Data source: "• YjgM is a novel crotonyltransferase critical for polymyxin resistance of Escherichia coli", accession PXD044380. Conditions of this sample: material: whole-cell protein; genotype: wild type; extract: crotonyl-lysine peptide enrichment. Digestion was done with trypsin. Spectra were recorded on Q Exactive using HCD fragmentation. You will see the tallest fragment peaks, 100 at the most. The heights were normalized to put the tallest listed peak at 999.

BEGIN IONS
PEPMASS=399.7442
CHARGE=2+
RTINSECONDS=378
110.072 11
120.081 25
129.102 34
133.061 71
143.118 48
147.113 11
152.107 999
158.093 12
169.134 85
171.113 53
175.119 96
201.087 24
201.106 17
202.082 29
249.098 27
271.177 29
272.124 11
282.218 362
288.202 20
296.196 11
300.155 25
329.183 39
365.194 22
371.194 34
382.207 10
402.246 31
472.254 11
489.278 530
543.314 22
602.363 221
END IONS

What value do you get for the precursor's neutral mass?
First m/z − 1.00728, then × 2: 797.474 Da.

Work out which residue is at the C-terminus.
The residue is arginine (R).

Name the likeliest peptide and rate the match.
1. K[Crotonyl]LSGGIR (99%)

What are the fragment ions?
143.118: GI-CO internal
158.093: y1-NH3
169.134: a1
171.113: GI internal
175.119: y1
202.082: SGG internal
271.177: y2-NH3
282.218: a2
288.202: y2
402.246: y4
472.254: y5-NH3
489.278: y5
602.363: y6